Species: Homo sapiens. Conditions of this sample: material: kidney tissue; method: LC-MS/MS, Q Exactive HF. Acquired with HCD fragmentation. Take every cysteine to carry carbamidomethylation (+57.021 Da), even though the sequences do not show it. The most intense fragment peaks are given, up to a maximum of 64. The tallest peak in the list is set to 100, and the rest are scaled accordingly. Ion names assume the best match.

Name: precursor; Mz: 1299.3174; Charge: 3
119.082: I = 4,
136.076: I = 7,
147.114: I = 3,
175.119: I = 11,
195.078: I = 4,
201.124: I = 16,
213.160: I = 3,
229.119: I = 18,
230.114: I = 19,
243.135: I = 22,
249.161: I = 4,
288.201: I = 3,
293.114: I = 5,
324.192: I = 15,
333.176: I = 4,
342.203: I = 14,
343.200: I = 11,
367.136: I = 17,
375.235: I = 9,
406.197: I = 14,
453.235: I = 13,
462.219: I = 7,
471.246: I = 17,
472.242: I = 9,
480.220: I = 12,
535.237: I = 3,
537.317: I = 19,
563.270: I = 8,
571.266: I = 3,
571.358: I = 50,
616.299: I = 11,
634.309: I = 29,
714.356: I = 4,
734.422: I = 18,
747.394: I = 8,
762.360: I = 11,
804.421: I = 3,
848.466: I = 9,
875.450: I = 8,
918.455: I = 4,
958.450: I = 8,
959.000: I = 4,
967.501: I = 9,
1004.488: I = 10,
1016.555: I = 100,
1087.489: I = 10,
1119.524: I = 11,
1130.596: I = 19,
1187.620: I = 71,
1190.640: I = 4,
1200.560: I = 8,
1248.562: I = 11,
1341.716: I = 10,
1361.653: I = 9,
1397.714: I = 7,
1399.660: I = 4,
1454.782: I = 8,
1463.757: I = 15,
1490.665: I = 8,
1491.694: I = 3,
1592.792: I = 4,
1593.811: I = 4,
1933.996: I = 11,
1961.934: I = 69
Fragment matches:
  136.076 Y immonium
  175.119 y1
  288.201 y2
  324.192 internal EVL-H2O
  342.203 internal EVL
  375.235 y3
  406.197 internal LEY
  471.246 internal EVLE
  571.358 y5
  734.422 y6
  848.466 y7
  959.000 y17-NH3²⁺
  967.501 y17²⁺
  1016.555 y9
  1130.596 y10
  1187.620 y11
  1463.757 y13
  1592.792 y14
  1933.996 y17
Best match: AVLAINGM[Oxidation]DVNGRYTADGKEVLEYLGNPANYPVSIR
Certainty: 90%
PTMs: oxidation on M8
Formula: C171H271N47O55S
Theoretical neutral mass: 3894.9574 Da
Share of listed intensity explained: 46%
Cleavages seen: 12 of 35
Source protein: Trafficking protein particle complex subunit 4 (TRAPPC4, Q9Y296)